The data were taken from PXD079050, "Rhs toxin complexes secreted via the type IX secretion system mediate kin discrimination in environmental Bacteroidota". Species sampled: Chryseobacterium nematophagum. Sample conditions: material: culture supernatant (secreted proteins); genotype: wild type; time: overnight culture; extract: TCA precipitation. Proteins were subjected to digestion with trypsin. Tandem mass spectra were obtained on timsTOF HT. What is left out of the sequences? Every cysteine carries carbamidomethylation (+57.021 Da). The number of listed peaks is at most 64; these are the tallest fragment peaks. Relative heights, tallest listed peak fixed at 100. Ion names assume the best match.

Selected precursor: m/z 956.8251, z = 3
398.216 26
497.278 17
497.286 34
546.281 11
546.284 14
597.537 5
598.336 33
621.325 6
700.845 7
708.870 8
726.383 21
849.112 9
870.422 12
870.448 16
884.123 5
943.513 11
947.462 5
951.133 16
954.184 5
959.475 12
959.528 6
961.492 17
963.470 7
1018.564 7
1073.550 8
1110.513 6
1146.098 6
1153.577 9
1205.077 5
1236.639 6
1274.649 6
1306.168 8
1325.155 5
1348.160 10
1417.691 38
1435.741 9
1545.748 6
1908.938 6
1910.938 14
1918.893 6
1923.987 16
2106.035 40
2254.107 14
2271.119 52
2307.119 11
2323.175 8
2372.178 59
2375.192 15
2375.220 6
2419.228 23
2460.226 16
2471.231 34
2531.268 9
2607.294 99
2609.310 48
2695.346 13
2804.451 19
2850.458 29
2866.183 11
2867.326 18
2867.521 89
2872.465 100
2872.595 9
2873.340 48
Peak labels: b3 = 398.216 | b4 = 497.286 | y4 = 546.281 | b5 = 598.336 | b13^2+ = 726.383 | y8 = 943.513 | parent-17^3+ = 951.133 | b17^2+ = 963.470 | b21-17^2+ = 1153.577 | y12 = 1417.691 | y13 = 1545.748 | b17-17 = 1908.938 | y20-17 = 2254.107 | y20 = 2271.119 | b21 = 2323.175 | y21 = 2372.178 | b22 = 2460.226 | y22 = 2471.231 | b23 = 2531.268
Plausible peptides: {"FIHVTPVNLSTNQPTM[Oxidation]Q[Deamidated]GNIIHAYR": "85%"}
PTMs: oxidation on M16 and deamidation on Q17; Calculated mass: 2867.4388 Da; Precursor error: +5.1 ppm; Share of listed intensity explained: 33%; Bond coverage: 9 of 24; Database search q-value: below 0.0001; Protein match: T9SS C-terminal target domain-containing protein (D1632_03715, A0A3M7LG42); Species: Chryseobacterium nematophagum; Stretches of unproven order: F1-H3, P6-N12, P14-Q17, G18-I21, Y24-R25